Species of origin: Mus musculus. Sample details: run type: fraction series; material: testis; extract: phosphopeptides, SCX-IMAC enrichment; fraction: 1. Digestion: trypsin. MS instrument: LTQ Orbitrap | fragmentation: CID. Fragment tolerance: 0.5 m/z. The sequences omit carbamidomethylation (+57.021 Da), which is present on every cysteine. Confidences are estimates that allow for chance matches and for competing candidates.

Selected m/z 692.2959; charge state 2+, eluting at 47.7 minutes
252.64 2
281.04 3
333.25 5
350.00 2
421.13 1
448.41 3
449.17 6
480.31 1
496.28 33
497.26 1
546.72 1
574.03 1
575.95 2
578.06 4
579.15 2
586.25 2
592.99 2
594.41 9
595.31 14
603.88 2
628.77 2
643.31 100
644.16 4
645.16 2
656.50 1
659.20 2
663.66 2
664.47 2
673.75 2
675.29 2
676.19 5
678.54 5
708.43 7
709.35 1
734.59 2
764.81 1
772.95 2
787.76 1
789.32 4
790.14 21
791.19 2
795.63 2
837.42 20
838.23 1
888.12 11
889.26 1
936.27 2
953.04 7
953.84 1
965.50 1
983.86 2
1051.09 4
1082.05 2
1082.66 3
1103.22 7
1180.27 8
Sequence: S[Phospho]LS[Phospho]VEIVYEGK, very strong, 99%
Mods: phosphorylation on S1 and phosphorylation on S3
Chemical formula: C55H92N12O25P2
Calculated mass: 1382.5772 Da
Matched intensity: 61%
Bonds covered: 6 of 10
Source protein: E3 ubiquitin-protein ligase Topors (Topors, Q80Z37)
Neutral mass: 1382.577 Da
Annotation: 333.25 (y3) | 496.28 (y4) | 595.31 (y5) | 708.43 (y6) | 837.42 (y7) | 281.04 (b2) | 676.19 (b5) | 789.32 (b6) | 449.17 (b4-98) | 659.20 (b5-17) | 1082.66 (b9-98) | 643.31 (precursor-98^2) | 497.26 (y4 iso1) | 709.35 (y6 iso1) | 838.23 (y7 iso1)